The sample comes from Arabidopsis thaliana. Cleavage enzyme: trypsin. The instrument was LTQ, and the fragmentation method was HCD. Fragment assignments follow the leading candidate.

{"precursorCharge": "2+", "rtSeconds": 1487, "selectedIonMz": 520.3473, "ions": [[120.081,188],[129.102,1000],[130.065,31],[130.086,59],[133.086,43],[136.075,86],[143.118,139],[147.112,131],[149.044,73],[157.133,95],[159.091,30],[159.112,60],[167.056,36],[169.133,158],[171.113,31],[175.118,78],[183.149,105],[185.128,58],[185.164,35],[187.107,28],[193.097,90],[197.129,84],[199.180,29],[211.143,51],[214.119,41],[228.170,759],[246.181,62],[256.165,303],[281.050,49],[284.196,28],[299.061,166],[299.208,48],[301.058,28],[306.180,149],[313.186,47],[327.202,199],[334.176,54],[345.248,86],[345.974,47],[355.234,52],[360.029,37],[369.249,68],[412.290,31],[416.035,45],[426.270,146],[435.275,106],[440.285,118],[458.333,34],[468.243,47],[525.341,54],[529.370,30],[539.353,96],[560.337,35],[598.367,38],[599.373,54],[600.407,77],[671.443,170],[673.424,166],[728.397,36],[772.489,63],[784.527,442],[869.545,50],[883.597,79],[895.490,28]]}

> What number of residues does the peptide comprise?
The peptide has 10 residues.

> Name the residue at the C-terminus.
It is lysine (K).

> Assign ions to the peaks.
| m/z | ion |
|---|---|
| 147.112 | y1 +K |
| 246.181 | y2 +V |
| 345.248 | y3 +V |
| 458.333 | y4 +I |
| 529.370 | y5 +A |
| 600.407 | y6 +A |
| 671.443 | y7 +A |
| 784.527 | y8 +L |
| 883.597 | y9 +V |
| 256.165 | b2 +(cam)-VV |
| 369.249 | b3 +L |
| 440.285 | b4 +A |
| 130.086 | y1-NH3 |
| 129.102 | a1 |
| 228.170 | a2 |
| 412.290 | a4 |
| 157.133 | internal LA-CO |
| 185.128 | internal LA |
| 214.119 | internal AAA |
| 284.196 | internal VLA |
| 327.202 | internal LAAA |
| 355.234 | internal VLAA |

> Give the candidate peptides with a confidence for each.
(cam)-VVLAAAIVVK (confidence 0.85); or none of these (confidence 0.15)

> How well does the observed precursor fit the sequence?
The m/z calculates to 520.3473, so the error is -0.1 ppm.

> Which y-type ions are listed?
y1, y2, y3, y4, y5, y6, y7, y8 and y9.

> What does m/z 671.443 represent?
At m/z 671.443 the ion is y7, which denotes the last 7 residues (AAAIVVK), charge 1+.

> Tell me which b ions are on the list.
b2, b3 and b4.